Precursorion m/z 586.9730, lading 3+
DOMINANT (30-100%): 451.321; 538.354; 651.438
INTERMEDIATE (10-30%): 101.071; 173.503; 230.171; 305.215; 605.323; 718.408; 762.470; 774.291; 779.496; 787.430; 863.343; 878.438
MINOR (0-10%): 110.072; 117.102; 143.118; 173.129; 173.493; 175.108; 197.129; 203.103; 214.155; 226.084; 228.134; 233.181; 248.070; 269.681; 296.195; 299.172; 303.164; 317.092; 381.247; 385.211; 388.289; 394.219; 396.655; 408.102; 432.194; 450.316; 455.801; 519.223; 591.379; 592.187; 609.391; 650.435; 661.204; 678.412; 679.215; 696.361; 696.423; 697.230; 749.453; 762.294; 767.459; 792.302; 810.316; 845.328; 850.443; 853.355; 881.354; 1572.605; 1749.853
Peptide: TTC(+57.02)SC(+57.02)SLAVQLSK(+304.21)
Posterior probability: 0.99
Modifications: carbamidomethylation on C3, carbamidomethylation on C5 and a TMTpro tag on K13; Molecular formula: C66[13C]7H128N18[15N]2O25S2; Matched intensity: 56%; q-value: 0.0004; Precursor neutral mass: 1757.897 Da
Assignments:
- y1, 451.32
- y2, 538.35
- y2++, 269.68
- y3, 651.44
- y4, 779.50
- b2, 203.10
- b6, 697.23
- b7, 810.32
- b8, 881.35
- y4-NH3, 762.47
- y4-H2O++, 381.25
- b5-H2O, 592.19
- b6-H2O, 679.22
- b7-H2O, 792.30
- b8-H2O, 863.34
- a2, 175.11
- a8, 853.36
- int(VQ), 228.13
- int(C(+57.02)S), 248.07
- int(AVQ), 299.17
- int(C(+57.02)SC(+57.02)), 408.10
- int(C(+57.02)SLA), 432.19
- Imm-Q, 101.07
- intact tag, 305.22

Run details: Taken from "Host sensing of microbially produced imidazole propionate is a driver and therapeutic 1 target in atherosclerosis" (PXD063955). The sample originates from Mus musculus. Proteins were proteolysed with trypsin. For these measurements the instrument was Orbitrap Fusion and fragmentation was done by HCD.